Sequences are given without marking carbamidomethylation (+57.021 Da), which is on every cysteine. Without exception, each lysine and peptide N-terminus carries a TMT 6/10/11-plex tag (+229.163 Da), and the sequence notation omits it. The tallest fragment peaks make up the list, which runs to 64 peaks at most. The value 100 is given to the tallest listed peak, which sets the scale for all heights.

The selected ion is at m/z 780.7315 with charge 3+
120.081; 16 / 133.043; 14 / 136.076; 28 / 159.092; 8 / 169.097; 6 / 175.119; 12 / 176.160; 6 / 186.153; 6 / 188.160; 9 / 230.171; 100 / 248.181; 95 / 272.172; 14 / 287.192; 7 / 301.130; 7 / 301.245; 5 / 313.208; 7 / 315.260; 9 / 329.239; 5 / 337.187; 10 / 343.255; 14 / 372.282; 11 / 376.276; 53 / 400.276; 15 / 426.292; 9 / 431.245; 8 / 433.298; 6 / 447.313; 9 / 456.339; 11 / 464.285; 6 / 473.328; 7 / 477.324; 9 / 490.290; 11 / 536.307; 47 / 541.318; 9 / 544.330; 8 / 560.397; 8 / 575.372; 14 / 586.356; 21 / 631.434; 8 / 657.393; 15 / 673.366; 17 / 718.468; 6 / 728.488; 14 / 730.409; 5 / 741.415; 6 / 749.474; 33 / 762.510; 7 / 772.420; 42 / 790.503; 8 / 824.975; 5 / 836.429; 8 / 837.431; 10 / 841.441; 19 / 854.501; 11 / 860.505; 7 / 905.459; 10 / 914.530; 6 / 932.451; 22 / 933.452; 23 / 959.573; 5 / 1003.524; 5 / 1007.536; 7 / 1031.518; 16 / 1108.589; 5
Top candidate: GLWADCVMATGLYHCK
Match confidence: 99%
Matched intensity: 48%
Observed mass: 2339.173 Da
Residues the ladder does not order: M8-L12
Interpreted peaks: 133.043 (imm(C(cam))), 136.076 (imm(Y)), 159.092 (imm(W)), 230.171 (whole tag), 287.192 (b1), 337.187 (y3++), 372.282 (a2), 376.276 (y1), 400.276 (b2), 536.307 (y2), 586.356 (b3), 657.393 (b4), 673.366 (y3), 772.420 (b5), 836.429 (y4), 932.451 (b6), 933.452 (b6 isotope), 1003.524 (a7), 1031.518 (b7)

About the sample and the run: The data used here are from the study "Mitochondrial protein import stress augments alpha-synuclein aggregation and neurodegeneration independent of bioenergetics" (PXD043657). The sample was obtained from Mus musculus. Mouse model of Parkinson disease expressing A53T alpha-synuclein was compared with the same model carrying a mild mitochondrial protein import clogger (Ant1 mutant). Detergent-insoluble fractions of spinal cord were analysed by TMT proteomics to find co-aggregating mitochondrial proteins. Sample details: material: spinal cord, Triton X-100 insoluble fraction; extract: 0.5% Triton X-100 insoluble fraction. Digest: trypsin. Recorded on Orbitrap Fusion Lumos.